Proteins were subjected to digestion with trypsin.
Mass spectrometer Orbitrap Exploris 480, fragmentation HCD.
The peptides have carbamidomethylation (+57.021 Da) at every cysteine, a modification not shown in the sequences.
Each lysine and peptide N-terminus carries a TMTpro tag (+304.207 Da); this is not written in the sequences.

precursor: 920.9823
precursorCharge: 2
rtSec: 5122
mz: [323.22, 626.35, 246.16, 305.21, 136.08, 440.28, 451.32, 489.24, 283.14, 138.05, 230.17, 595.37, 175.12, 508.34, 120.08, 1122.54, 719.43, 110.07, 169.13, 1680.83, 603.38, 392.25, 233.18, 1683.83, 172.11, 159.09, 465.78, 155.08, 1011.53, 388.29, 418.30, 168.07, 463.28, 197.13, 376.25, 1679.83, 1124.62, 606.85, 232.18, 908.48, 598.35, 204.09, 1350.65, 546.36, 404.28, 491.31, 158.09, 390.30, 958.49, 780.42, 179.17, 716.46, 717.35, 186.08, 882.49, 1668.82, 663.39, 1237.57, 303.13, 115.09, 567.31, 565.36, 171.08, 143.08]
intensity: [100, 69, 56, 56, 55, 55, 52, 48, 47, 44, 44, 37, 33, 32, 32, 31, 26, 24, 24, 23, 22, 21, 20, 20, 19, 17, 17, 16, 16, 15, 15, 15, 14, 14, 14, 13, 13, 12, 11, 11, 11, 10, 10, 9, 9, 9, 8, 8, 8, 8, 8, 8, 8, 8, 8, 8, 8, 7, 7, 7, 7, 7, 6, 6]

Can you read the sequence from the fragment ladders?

The precursor ion (m/z 920.9823, charge 2+) has a neutral mass of 1839.950 Da.

y series, reading in from the C-terminus, initial value water plus a proton (19.018):
y1 175.12: +156.10 = R
y2 246.16: +71.04 = A
y4 489.24: +243.08 = a gap (could be D + Q, or E + N, in either order)
y6 717.35: +228.11 = a gap (could be D + L/I, or E + V, or M + P, in either order)
y ion 1122.54: +405.19 = a gap of unknown composition
y ion 1237.57: +115.03 = D
y ion 1350.65: +113.08 = L/I
Delta mass, final y ion to intact peptide (MH+): 490.31 = a gap (could be S + V, after taking off the terminal +304.21, in either order)

Starting from a proton (1.007), the b series reads from the N-terminus:
b1 392.25: +391.24 = S with the terminal +304.21
b2 491.31: +99.06 = V
b4 719.43: +228.12 = a gap (could be D + L/I, or E + V, in either order)
b5 882.49: +163.06 = Y
b6 1011.53: +129.04 = E
b7 1124.62: +113.09 = L/I

Result: SVLDYEL[228.11][243.08]AR, incomplete where a mass is shown. Any L could be I.

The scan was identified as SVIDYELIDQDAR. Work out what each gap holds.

228.11 = ID (calculated 228.111)
243.08 = QD (calculated 243.086)
Calculated mass 1839.954 Da; observed 1839.950 Da.

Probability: 99%
Interpreted peaks: 246.16 = y2, 305.21 = intact tag, 136.08 = immonium Y, 489.24 = y4, 175.12 = y1, 1122.54 = y9, 719.43 = b4, 392.25 = b1, 1011.53 = b6, 1124.62 = b7, 1350.65 = y11, 491.31 = b2, 158.09 = y1-NH3, 717.35 = y6, 882.49 = b5, 1237.57 = y10